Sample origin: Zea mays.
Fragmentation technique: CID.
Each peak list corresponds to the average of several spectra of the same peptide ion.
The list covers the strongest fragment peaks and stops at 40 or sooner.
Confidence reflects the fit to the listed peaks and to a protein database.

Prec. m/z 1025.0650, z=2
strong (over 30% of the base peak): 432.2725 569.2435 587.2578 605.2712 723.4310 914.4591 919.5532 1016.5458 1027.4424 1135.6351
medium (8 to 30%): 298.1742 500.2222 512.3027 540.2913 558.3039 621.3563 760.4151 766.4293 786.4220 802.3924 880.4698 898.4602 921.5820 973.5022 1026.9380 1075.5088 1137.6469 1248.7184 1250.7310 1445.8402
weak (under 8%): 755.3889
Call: TLSESSPVISEPVLVNIHK - 0.90
Formula: C91H153N23O30; Theoretical neutral mass: 2048.1154 Da; Bond coverage: 6 of 18; Order not fixed by the main ion series: T1-S5, P7-V8, S10-E11, P12-V13, L14-K19
What each peak is:
| m/z | ion |
|---|---|
| 723.4310 | y6 |
| 919.5532 | y8 |
| 1135.6351 | y10 |
| 1248.7184 | y11 |
| 766.4293 | y14^2 |
| 605.2712 | b6 |
| 914.4591 | b9 |
| 500.2222 | b5-H2O |
| 587.2578 | b6-H2O |
| 1016.5458 | parent-NH3^2 |